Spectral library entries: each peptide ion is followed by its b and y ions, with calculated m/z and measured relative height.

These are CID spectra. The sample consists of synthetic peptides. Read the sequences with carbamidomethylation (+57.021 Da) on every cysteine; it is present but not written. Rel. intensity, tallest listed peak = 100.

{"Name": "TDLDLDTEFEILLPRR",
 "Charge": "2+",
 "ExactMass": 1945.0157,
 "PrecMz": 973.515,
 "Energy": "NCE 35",
 "mzs": [330.17,331.22,428.27,445.19,522.32,541.36,558.28,586.84,637.37,654.44,673.30,694.88,751.42,767.53,774.35,808.94,865.48,886.46,896.57,903.39,922.99,1043.64,1050.46,1172.68,1179.51,1273.73,1292.59,1388.75,1405.67,1501.84,1518.76,1615.81,1616.86,1771.91],
 "intensities": [1,1,4,1,6,2,1,1,76,3,1,3,45,6,1,3,100,1,2,1,1,5,1,1,2,3,1,1,1,1,1,1,1,3],
 "annotation": ["b3","y2","y3","b4","y8(2+)","y4","b5","y9(2+)","y10(2+)","y5","b6","y11(2+)","y12(2+)","y6","b7","y13(2+)","y14(2+)","b15(2+)","y7","b8","y15(2+)","y8","b9","y9","b10","y10","b11","y11","b12","y12","b13","b14","y13","b15"]}

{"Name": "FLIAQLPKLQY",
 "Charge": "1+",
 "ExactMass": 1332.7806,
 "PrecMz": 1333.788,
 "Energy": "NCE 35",
 "mzs": [374.24,423.22,445.28,551.32,573.34,648.37,686.42,761.46,783.48,889.51,911.57,960.55,1024.66,1073.64,1152.71,1186.72],
 "intensities": [1,1,3,2,13,100,28,20,3,5,7,13,78,7,64,1],
 "annotation": ["b3","y3","b4","y4","b5","y5","b6","y6","b7","y7","b8","y8","b9","y9","b10","y10"]}

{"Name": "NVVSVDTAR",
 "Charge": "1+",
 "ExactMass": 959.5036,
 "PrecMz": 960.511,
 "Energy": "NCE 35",
 "mzs": [313.19,347.20,400.22,462.23,499.29,561.30,614.31,648.33,715.36,747.40,786.40,846.47],
 "intensities": [10,100,3,12,3,3,6,8,6,6,6,7],
 "annotation": ["b3","y3","b4","y4","b5","y5","b6","y6","b7","y7","b8","y8"]}

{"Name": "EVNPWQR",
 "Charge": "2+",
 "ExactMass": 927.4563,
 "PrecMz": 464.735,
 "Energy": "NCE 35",
 "mzs": [175.12,229.12,293.66,303.18,343.16,350.68,400.21,440.21,489.26,586.31,626.29,700.35,754.35,799.42],
 "intensities": [11,9,33,14,7,43,1,1,6,100,1,36,2,1],
 "annotation": ["y1","b2","y4(2+)","y2","b3","y5(2+)","y6(2+)","b4","y3","y4","b5","y5","b6","y6"]}

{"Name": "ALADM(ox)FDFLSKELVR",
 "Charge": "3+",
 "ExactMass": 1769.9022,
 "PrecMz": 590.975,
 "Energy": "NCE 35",
 "mzs": [175.12,185.13,194.14,256.17,274.19,322.71,366.22,371.19,387.27,422.77,496.30,516.31,518.23,553.81,627.35,628.30,644.41,665.30,692.83,700.87,731.44,749.37,758.38,780.32,793.90,798.90,844.53,850.44,927.39,991.59,1040.48,1106.62,1127.51,1253.69,1255.60],
 "intensities": [1,5,1,1,1,1,1,1,1,1,3,1,1,1,4,1,1,1,1,7,1,1,20,1,100,1,1,1,1,1,1,1,1,1,1],
 "annotation": ["y1","b2","y3(2+)","b3","y2","y5(2+)","y6(2+)","b4","y3","y7(2+)","y8(2+)","y4","b5","y9(2+)","y10(2+)","b11(2+)","y5","b6","b12(2+)","y11(2+)","y6","b13(2+)","y12(2+)","b7","y13(2+)","b14(2+)","y7","y14(2+)","b8","y8","b9","y9","b10","y10","b11"]}

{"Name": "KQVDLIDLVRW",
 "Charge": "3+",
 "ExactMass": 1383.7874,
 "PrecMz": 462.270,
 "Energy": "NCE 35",
 "mzs": [129.08,181.10,205.10,236.13,257.16,287.18,292.67,344.69,349.22,356.23,361.20,401.23,406.73,471.26,512.81,515.29,564.82,573.35,584.34,590.86,628.85,688.38,697.42,801.46,812.45,925.54,1029.57],
 "intensities": [1,1,13,1,3,17,1,37,56,4,37,11,36,2,15,1,1,26,89,58,1,100,34,1,31,3,1],
 "annotation": ["b2(2+)","y2(2+)","y1","b4(2+)","b2","y4(2+)","b5(2+)","y5(2+)","b6(2+)","b3","y2","y6(2+)","b7(2+)","b4","b9(2+)","y8(2+)","y9(2+)","y4","b5","b10(2+)","y10(2+)","y5","b6","y6","b7","b8","y8"]}

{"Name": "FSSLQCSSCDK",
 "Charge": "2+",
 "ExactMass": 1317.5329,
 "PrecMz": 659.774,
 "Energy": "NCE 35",
 "mzs": [235.11,262.14,322.14,422.17,435.22,442.67,499.21,509.20,542.72,563.28,586.24,596.23,723.31,756.27,810.35,884.32,897.38,997.41,1057.41,1084.44,1171.47,1172.43],
 "intensities": [10,5,3,12,7,11,6,21,35,17,15,45,8,100,6,76,3,21,5,49,7,11],
 "annotation": ["b2","y2","b3","y3","b4","y7(2+)","y8(2+)","y4","y9(2+)","b5","y10(2+)","y5","b6","y6","b7","y7","b8","y8","b9","y9","y10","b10"]}

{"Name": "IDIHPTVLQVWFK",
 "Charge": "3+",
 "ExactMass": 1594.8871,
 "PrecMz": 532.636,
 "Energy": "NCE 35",
 "mzs": [229.12,240.13,240.63,290.17,294.18,339.18,342.20,354.20,388.72,410.74,445.26,460.27,479.26,480.26,509.29,558.82,559.32,576.31,579.33,627.85,651.86,677.36,684.40,707.39,725.40,741.91,776.43,820.47,889.51,919.54,1017.57,1116.64,1117.64,1302.72],
 "intensities": [11,1,1,3,6,4,1,3,9,17,12,6,13,27,33,26,26,1,39,4,4,4,74,46,8,100,37,17,9,2,4,1,8,1],
 "annotation": ["b2","b4(2+)","y3(2+)","y4(2+)","y2","b6(2+)","b3","y5(2+)","b7(2+)","y6(2+)","b8(2+)","y7(2+)","b4","y3","b9(2+)","b10(2+)","y9(2+)","b5","y4","y10(2+)","b11(2+)","b6","y11(2+)","y5","b12(2+)","y12(2+)","b7","y6","b8","y7","b9","b10","y9","b11"]}

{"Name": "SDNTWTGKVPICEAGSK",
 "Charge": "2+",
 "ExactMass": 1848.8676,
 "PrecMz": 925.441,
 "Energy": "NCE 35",
 "mzs": [291.17,317.11,362.20,418.16,431.21,445.70,491.25,495.24,573.30,600.31,604.24,623.83,651.28,680.32,705.28,716.87,764.36,767.39,780.36,808.87,824.41,852.39,861.41,890.40,960.48,989.47,1086.52,1088.58,1145.60,1199.61,1246.65,1359.64,1432.73,1488.68,1533.77,1559.72,1616.74,1647.82,1703.77],
 "intensities": [1,1,3,3,1,1,3,1,5,3,4,2,8,2,4,8,3,4,5,5,31,13,100,13,21,28,3,6,25,5,24,1,4,5,1,3,2,1,3],
 "annotation": ["y3","b3","y4","b4","y8(2+)","b8(2+)","y5","b9(2+)","y11(2+)","b11(2+)","b5","y12(2+)","y6","b12(2+)","b6","y13(2+)","y7","y14(2+)","b14(2+)","b15(2+)","y15(2+)","b16(2+)","y8","b8","y9","b9","b10","y10","y11","b11","y12","b12","y13","b13","y14","b14","b15","y15","b16"]}

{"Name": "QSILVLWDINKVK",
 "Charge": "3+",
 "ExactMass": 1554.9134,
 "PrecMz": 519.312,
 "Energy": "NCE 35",
 "mzs": [147.11,216.10,244.66,246.18,301.21,329.18,358.72,374.28,442.27,451.76,488.32,508.30,541.33,557.83,601.40,614.38,654.42,655.88,670.92,705.41,714.43,716.43,840.50,902.51,955.52,1015.59,1068.61,1114.66,1182.65],
 "intensities": [1,1,1,1,6,2,3,1,1,25,6,100,1,94,4,77,2,1,30,12,23,6,1,3,1,1,1,1,1],
 "annotation": ["y1","b2","y4(2+)","y2","y5(2+)","b3","y6(2+)","y3","b4","y7(2+)","y4","y8(2+)","b5","y9(2+)","y5","y10(2+)","b6","b11(2+)","y11(2+)","b12(2+)","y12(2+)","y6","b7","y7","b8","y8","b9","y9","b10"]}

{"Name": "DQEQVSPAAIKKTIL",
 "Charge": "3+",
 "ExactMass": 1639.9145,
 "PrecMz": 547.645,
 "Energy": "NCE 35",
 "mzs": [244.09,245.19,301.72,346.23,358.26,373.14,393.78,429.29,474.33,477.82,501.19,521.34,570.87,584.30,600.26,602.42,634.90,687.29,698.88,699.42,715.51,755.42,763.45,784.35,786.54,855.38,857.58,926.42,954.63,1039.51,1041.67,1140.74],
 "intensities": [24,3,1,1,1,11,1,1,1,11,8,45,74,1,8,1,40,1,1,100,1,6,1,1,1,1,1,1,1,1,1,1],
 "annotation": ["b2","y2","y5(2+)","y3","y6(2+)","b3","y7(2+)","y8(2+)","y4","y9(2+)","b4","y10(2+)","y11(2+)","b11(2+)","b5","y5","y12(2+)","b6","b13(2+)","y13(2+)","y6","b14(2+)","y14(2+)","b7","y7","b8","y8","b9","y9","b10","y10","y11"]}

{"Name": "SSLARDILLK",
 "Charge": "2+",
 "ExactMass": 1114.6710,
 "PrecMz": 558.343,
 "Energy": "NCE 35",
 "mzs": [175.07,258.15,260.20,288.16,301.20,359.19,372.21,373.28,379.25,414.77,428.75,471.31,485.29,486.36,514.83,515.29,601.39,630.32,743.40,757.49,828.53,856.49,941.61,969.57,1028.65],
 "intensities": [1,1,21,1,1,2,2,8,1,14,4,11,5,44,4,9,4,64,28,4,14,100,13,94,1],
 "annotation": ["b2","b5(2+)","y2","b3","y5(2+)","b4","b7(2+)","y3","y6(2+)","y7(2+)","b8(2+)","y8(2+)","b9(2+)","y4","y9(2+)","b5","y5","b6","b7","y6","y7","b8","y8","b9","y9"]}